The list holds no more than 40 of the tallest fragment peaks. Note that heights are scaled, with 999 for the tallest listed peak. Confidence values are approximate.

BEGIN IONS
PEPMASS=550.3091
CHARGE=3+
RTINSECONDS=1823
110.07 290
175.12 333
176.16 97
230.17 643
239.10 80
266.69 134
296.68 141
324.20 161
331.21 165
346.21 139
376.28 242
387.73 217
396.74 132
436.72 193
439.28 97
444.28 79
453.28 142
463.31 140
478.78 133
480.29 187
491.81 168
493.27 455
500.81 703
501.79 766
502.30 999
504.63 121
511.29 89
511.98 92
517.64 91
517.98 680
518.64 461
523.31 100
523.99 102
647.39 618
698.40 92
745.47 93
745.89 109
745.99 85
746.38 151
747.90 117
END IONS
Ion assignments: {"175.12": "y(1) +R", "266.69": "y(2)^2 +K(tmt)", "331.21": "y(3)^2 +E", "478.78": "y(6)-H2O^2", "230.17": "whole tag"}
Peptide: (tmt)-C(cam)ATITPDEK(tmt)R
Probability correct: 0.90
Modifications: a TMT 6/10/11-plex tag on the N-terminus, carbamidomethylation on C1 and a TMT 6/10/11-plex tag on K9; Chemical formula: C64[13C]8H123N17[15N]2O22S; Calculated mass: 1647.9020 Da; Precursor error: +2.1 ppm; Intensity explained: 14%; Backbone bonds with an ion: 3 of 9; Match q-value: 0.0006; From protein: Isocitrate dehydrogenase [NADP] cytoplasmic (Idh1, O88844); Taxon: Mus musculus

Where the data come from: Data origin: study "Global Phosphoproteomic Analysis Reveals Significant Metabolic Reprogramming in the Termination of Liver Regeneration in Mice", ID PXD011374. Derived from Mus musculus. Sample conditions: material: liver; extract: phosphopeptides (IMAC enrichment). Proteolysis: trypsin. The spectra come from Q Exactive Plus, and fragmentation was by HCD.